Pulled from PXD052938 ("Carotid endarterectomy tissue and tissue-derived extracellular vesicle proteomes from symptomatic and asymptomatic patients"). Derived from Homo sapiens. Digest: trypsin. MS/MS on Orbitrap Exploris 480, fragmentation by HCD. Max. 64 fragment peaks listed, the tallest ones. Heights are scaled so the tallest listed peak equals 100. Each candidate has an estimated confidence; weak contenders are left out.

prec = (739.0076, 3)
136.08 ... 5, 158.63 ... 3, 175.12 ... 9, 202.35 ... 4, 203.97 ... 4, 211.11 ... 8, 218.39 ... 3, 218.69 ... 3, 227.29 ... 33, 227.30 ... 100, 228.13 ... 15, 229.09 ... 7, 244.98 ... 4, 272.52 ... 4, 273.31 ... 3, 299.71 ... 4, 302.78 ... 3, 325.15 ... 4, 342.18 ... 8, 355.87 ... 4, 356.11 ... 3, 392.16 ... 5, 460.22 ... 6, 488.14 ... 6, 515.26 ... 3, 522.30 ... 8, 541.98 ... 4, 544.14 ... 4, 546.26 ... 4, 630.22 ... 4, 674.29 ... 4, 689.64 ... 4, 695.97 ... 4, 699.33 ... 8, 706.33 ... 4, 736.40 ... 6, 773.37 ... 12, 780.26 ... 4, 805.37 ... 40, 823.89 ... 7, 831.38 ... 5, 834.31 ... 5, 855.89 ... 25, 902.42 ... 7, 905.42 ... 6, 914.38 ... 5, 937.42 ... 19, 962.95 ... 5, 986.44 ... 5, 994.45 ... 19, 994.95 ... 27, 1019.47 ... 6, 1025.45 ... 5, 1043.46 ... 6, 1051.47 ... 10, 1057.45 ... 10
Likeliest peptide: INNYTPDM(ox)NREDVDYAIR
How sure: 0.99
Other candidates: none
Mods: oxidation on M8 | Calculated mass: 2214.0011 Da | Explained intensity: 47% | Cleavages seen: 9 of 17 | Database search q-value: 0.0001 | Protein match: Macrophage metalloelastase (MMP12, P39900) | Protein positions: 118-135 | Species: Homo sapiens
Annotation: 136.08 = Imm-Y, 175.12 = y1, 211.11 = b2-17, 228.13 = b2, 325.15 = b3-17, 342.18 = b3, 392.16 = internal NNY, 522.30 = y4, 674.29 = b11-17^2+, 699.33 = y11^2+, 736.40 = y6, 773.37 = y13-64^2+, 805.37 = y13^2+, 823.89 = y14-64^2+, 855.89 = y14^2+, 905.42 = y15-64^2+, 937.42 = y15^2+, 994.45 = y16^2+, 994.95 = y16^2+ 13C, 1019.47 = y17-64^2+, 1051.47 = y17^2+